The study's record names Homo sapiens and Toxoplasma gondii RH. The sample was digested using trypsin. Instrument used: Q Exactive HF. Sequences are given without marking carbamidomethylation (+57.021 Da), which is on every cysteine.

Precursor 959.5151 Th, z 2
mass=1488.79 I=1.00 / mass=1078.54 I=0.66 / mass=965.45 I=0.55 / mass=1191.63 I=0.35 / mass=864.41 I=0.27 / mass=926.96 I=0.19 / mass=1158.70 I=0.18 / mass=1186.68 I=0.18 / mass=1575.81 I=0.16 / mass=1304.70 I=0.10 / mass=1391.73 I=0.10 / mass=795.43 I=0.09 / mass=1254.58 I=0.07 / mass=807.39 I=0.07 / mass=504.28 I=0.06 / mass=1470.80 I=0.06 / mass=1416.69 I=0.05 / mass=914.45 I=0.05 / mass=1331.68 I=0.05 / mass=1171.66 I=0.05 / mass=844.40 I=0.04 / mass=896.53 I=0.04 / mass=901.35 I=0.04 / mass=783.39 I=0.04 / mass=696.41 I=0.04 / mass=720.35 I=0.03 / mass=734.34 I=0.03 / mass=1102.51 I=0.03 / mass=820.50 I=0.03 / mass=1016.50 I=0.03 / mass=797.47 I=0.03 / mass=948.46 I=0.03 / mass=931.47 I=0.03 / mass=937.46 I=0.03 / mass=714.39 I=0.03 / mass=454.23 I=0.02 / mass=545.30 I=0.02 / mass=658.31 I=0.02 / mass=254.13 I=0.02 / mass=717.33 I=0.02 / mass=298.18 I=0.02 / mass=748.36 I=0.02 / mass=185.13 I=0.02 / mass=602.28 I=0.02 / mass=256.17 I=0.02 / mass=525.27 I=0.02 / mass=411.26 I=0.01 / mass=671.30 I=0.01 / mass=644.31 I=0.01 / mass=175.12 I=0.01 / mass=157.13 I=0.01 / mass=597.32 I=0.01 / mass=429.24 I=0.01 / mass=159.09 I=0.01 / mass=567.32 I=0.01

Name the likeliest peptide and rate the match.
AIASSPSLLLTGSTDESIR 99%

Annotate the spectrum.
- y14, 1488.79
- y10, 1078.54
- y9, 965.45
- y11, 1191.63
- y8, 864.41
- y15, 1575.81
- y12, 1304.70
- y13, 1391.73
- y7, 807.39
- y4, 504.28
- y6, 720.35
- internal-PSL, 298.18
- b2, 185.13
- y5-NH3, 602.28
- b3, 256.17
- internal-PSLL, 411.26
- y1, 175.12
- a2, 157.13

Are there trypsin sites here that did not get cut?
No missed cleavages.

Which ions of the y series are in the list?
y1, y4, y6, y7, y8, y9, y10, y11, y12, y13, y14 and y15.

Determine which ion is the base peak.
m/z 1488.79 is due to y14, that is, the last 14 residues (PSLLLTGSTDESIR), charge 1+.